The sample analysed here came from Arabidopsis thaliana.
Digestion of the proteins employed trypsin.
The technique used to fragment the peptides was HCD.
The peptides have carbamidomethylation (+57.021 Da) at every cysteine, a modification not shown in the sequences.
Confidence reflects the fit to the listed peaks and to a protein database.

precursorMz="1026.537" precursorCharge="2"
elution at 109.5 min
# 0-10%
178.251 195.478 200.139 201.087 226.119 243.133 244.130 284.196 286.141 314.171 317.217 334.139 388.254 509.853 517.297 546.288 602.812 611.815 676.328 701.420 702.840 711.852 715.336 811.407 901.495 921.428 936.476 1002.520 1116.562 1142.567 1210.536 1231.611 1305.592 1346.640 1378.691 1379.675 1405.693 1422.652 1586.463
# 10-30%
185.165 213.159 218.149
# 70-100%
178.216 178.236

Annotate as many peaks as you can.
218.15 = y2 +AK, 317.22 = y3 +V, 388.25 = y4 +A, 517.30 = y5 +E, 701.42 = y7 +AL, 901.50 = y9 +AE, 1231.61 = y12 +DNT, 1378.69 = y13 +F, 811.41 = y15++ +DK, 213.16 = b2 +LV, 284.20 = b3 +A, 546.29 = b5 +FD, 936.48 = b8 +KFD, 611.82 = b11++ +NTA, 676.33 = b12++ +E, 711.85 = b13++ +A, 200.14 = y2-H2O, 702.84 = b13-H2O++, 185.17 = a2, 314.17 = internal EAL, 334.14 = internal AFD

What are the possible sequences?
LVAFDKFDNTAEALEAVAK (99%)

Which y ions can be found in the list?
y2, y3, y4, y5, y7, y9, y12, y13 and y15.

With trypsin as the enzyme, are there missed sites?
1 left uncut: after K6.

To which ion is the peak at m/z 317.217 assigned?
For m/z 317.217, the assignment is y3: the last 3 residues (VAK), charge 1+.

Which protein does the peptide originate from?
Probable nucleolar protein 5-1 (NOP5-1, O04658), residues 44 to 62; it is shared, with other genes numbering 3.